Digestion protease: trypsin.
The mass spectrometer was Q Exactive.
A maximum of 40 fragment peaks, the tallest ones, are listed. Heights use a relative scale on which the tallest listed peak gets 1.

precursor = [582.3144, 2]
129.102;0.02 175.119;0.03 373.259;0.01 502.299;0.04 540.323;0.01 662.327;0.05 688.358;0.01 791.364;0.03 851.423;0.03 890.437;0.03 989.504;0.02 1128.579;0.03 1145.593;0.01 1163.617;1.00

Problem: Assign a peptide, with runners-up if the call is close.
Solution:
* GVRYADEVVR: high

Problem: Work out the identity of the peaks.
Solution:
ion	m/z
a2	129.10
y1	175.12
y3	373.26
y4	502.30
b6	662.33
y6	688.36
b7	791.36
y7	851.42
b8	890.44
b9	989.50
precursor	1163.62

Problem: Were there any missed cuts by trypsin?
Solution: 1, after R3.

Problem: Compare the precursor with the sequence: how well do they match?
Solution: The computed m/z is 582.3120; the error is therefore +4.1 ppm.